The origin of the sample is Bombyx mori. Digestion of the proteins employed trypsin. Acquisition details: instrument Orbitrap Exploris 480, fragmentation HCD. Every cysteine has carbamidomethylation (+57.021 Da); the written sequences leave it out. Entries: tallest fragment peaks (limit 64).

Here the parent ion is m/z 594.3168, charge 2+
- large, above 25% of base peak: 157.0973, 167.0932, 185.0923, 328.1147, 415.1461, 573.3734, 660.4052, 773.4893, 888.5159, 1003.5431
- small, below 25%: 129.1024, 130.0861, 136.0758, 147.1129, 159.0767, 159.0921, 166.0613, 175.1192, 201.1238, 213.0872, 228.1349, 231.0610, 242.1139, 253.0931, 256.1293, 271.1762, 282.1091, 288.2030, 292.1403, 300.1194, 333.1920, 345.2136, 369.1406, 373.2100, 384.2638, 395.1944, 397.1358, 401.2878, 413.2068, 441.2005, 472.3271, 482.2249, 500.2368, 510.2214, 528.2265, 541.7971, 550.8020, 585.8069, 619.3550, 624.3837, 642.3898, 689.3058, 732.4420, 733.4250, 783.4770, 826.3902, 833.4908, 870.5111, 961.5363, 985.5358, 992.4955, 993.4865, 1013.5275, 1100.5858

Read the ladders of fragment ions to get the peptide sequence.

With a charge of 2+, the precursor at m/z 594.3168 amounts to 1186.619 Da as a neutral molecule.

Reading from the C-terminal end, the y series starts at water plus a proton (19.018):
y1 175.1192: +156.1014 = R
y2 288.2030: +113.0838 = L/I
y3 401.2878: +113.0848 = L/I
y4 472.3271: +71.0393 = A
y5 573.3734: +101.0463 = T
y6 660.4052: +87.0318 = S
y7 773.4893: +113.0841 = L/I
y8 888.5159: +115.0266 = D
y9 1003.5431: +115.0272 = D
Delta (MH+ - last y): 184.08 = a gap that may be P + S (this step gives no order)

b ladder, starting at 1.007 for a proton, read from the N-terminus:
b2 185.0923: +184.0850 = a gap that may be P + S (this step gives no order)
b3 300.1194: +115.0271 = D
b4 415.1461: +115.0267 = D
b5 528.2265: +113.0804 = L/I

That gives {184.0850}DDLSTALLR; these steps do not settle the rest. L stands for leucine or isoleucine, which have the same mass.

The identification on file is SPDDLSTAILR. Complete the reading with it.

184.0850 Da is SP, whose residues add up to 184.085.
The whole peptide comes to 1186.619 Da, against 1186.619 measured.

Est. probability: 0.99
Ion assignments:
ion	m/z
a2+	157.0973
y1+	175.1192
b2+	185.0923
internal LS	201.1238
internal PD	213.0872
internal DD	231.0610
y2-NH3+	271.1762
b3-H2O+	282.1091
y2+	288.2030
b3+	300.1194
internal PDD	328.1147
internal LSTA	373.2100
y3-NH3+	384.2638
b4-H2O+	397.1358
y3+	401.2878
b4+	415.1461
internal PDDL	441.2005
y4+	472.3271
a5+	500.2368
b5-H2O+	510.2214
b5+	528.2265
y10-H2O++	541.7971
y10++	550.8020
y5+	573.3734
prec-NH3++	585.8069
y6-H2O+	642.3898
y6+	660.4052
y7+	773.4893
y8-H2O+	870.5111
y8+	888.5159
y9-H2O+	985.5358
y9+	1003.5431